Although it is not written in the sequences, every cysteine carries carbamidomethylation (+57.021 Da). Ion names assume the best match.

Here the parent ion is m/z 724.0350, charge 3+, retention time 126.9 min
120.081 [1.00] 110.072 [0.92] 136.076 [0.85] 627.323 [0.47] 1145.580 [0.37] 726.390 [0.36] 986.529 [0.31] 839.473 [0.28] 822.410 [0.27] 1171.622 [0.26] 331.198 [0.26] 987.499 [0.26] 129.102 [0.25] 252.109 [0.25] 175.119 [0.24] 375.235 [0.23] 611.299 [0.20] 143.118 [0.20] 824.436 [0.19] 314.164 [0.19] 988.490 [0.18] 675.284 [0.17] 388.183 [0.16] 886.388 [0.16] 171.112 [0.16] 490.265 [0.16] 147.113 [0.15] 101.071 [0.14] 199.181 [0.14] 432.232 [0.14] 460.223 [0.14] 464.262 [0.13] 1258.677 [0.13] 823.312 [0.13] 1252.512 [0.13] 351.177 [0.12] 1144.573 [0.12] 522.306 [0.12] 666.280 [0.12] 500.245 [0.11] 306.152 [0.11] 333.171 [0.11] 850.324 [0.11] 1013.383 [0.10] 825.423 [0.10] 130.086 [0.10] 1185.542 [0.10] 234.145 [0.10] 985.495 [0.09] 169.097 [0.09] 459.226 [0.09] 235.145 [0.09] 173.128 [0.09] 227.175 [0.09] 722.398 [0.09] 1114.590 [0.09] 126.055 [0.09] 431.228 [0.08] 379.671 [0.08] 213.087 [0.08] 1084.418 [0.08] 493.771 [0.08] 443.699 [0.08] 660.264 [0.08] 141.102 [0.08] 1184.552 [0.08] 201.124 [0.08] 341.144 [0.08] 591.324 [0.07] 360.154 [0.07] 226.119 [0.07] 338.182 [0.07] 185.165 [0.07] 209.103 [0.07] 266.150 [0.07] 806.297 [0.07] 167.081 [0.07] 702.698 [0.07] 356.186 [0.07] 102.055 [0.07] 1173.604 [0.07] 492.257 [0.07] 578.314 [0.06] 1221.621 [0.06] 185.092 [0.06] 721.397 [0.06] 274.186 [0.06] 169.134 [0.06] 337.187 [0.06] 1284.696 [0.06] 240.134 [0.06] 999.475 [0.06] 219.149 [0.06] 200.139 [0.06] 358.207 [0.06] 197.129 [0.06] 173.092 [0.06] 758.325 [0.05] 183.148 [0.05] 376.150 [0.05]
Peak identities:
101.071 → imm Q
110.072 → imm H
120.081 → imm F
143.118 → int LG-CO
171.112 → int LG
173.128 → int IS-CO
175.119 → y1
201.124 → int IS
252.109 → b2
306.152 → b5²⁺
314.164 → y5²⁺
333.171 → b3-H2O
351.177 → b3
358.207 → y3-NH3
375.235 → y3
379.671 → b6²⁺
443.699 → b7²⁺
464.262 → b4
490.265 → y4
493.771 → y8²⁺
500.245 → b8²⁺
611.299 → b5
627.323 → y5
702.698 → parent-CH4SO³⁺
726.390 → y6
758.325 → b6
839.473 → y7
886.388 → b7
986.529 → y8
999.475 → b8
1114.590 → y9
1171.622 → y10
1184.552 → b10
1284.696 → y11
What it could be:
#1 HNVLM(ox)M(ox)QLGQFLVHDISR (confident, 99%)
Modifications: oxidation on M5 and oxidation on M6
Chemical formula: C94H152N28O27S2
Error: +0.4 ppm
Explained intensity: 47%

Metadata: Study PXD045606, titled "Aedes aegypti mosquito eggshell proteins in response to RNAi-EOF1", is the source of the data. Organism of origin: Aedes aegypti aegypti. Eggshells enriched by Dounce homogenization and filtration, extracted in 6 M guanidine HCl, ethanol precipitated, run 1 cm into SDS-PAGE gel, in-gel trypsin/LysC digestion, Q Exactive Plus nanoESI LC-MS/MS. Sample details: material: eggshell from mature ovarian follicles; extract: 6 M guanidine hydrochloride extraction, gel band; time: 4 days after blood meal. Protease: trypsin. Run on Q Exactive Plus.